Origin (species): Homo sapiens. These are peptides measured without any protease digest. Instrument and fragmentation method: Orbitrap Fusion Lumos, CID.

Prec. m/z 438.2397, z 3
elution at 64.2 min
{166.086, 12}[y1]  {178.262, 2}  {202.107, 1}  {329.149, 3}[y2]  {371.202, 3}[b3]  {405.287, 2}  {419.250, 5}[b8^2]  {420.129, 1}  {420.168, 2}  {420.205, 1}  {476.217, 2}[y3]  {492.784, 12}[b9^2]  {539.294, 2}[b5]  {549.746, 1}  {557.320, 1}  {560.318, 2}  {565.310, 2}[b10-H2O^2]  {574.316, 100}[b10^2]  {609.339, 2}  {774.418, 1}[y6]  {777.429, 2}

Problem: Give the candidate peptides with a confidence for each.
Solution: RVDPAKGLFYF, firm

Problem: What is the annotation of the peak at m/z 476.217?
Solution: m/z: 476.217 | Ion: y3 | Description: the last 3 residues (FYF), charge 1+

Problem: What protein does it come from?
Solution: U5 small nuclear ribonucleoprotein 200 kDa helicase (SNRNP200, O75643), residues 666 to 676.

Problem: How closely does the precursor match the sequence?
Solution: m/z (calc) = 438.2398; error = -0.2 ppm.